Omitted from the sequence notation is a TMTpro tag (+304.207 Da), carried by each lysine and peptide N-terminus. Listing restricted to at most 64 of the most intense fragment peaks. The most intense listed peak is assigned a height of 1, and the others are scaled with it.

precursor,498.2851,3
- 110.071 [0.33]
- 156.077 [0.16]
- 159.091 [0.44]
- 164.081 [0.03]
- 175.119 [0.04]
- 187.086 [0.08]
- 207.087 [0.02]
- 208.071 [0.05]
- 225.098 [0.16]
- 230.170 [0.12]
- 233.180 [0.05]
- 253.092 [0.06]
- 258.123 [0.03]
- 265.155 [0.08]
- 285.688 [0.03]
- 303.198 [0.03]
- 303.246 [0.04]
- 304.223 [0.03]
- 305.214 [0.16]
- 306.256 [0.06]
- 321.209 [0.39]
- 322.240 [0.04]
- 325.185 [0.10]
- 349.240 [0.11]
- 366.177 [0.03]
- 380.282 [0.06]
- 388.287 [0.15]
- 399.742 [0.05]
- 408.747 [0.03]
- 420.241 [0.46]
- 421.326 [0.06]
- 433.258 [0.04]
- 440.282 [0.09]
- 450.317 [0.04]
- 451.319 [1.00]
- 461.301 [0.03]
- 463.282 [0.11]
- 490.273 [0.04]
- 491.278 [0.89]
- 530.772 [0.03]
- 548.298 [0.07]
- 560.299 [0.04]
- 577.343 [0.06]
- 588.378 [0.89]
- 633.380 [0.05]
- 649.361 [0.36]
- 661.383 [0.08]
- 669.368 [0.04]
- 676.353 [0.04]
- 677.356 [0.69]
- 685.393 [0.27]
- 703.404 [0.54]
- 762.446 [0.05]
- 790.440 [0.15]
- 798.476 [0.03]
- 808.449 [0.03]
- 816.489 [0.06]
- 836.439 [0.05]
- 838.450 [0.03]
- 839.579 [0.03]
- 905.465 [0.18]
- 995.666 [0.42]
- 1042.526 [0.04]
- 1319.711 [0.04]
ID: DAWLN[Deamidated]HK (0.99)
Modified residues: deamidation on N5
Molecular formula: C56[13C]14H107N13[15N]4O18
Mass error: +0.2 ppm
Source protein: Histone-lysine N-methyltransferase Smyd1 (Smyd1, P97443)
Neutral mass: 1491.833 Da
Residues whose order the peaks leave open: none
Peak assignments:
- 110.071 [0.33] H immonium
- 156.077 [0.16] none
- 159.091 [0.44] W immonium
- 164.081 [0.03] none
- 175.119 [0.04] none
- 187.086 [0.08] none
- 207.087 [0.02] none
- 208.071 [0.05] none
- 225.098 [0.16] internal N[Deamidated]H-CO
- 230.170 [0.12] none
- 233.180 [0.05] none
- 253.092 [0.06] internal N[Deamidated]H
- 258.123 [0.03] internal AW
- 265.155 [0.08] none
- 285.688 [0.03] none
- 303.198 [0.03] none
- 303.246 [0.04] none
- 304.223 [0.03] none
- 305.214 [0.16] intact tag
- 306.256 [0.06] none
- 321.209 [0.39] none
- 322.240 [0.04] none
- 325.185 [0.10] none
- 349.240 [0.11] none
- 366.177 [0.03] internal LN[Deamidated]H
- 380.282 [0.06] none
- 388.287 [0.15] none
- 399.742 [0.05] none
- 408.747 [0.03] y4++
- 420.241 [0.46] b1
- 421.326 [0.06] none
- 433.258 [0.04] none
- 440.282 [0.09] none
- 450.317 [0.04] none
- 451.319 [1.00] y1
- 461.301 [0.03] none
- 463.282 [0.11] a2
- 490.273 [0.04] none
- 491.278 [0.89] b2
- 530.772 [0.03] none
- 548.298 [0.07] none
- 560.299 [0.04] none
- 577.343 [0.06] none
- 588.378 [0.89] y2
- 633.380 [0.05] none
- 649.361 [0.36] a3
- 661.383 [0.08] none
- 669.368 [0.04] none
- 676.353 [0.04] none
- 677.356 [0.69] b3
- 685.393 [0.27] y3-H2O
- 703.404 [0.54] y3
- 762.446 [0.05] a4
- 790.440 [0.15] b4
- 798.476 [0.03] y4-H2O
- 808.449 [0.03] none
- 816.489 [0.06] y4
- 836.439 [0.05] none
- 838.450 [0.03] none
- 839.579 [0.03] none
- 905.465 [0.18] b5
- 995.666 [0.42] none
- 1042.526 [0.04] b6
- 1319.711 [0.04] none

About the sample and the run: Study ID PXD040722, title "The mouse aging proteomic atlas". Material from Mus musculus was analysed. Recorded for this sample: strain: C57BL/6J; genotype: wild type; mixed in run: ages 6, 15, 24 and 30 months. Protease for the digest: trypsin. For these measurements the instrument was Orbitrap Fusion Lumos.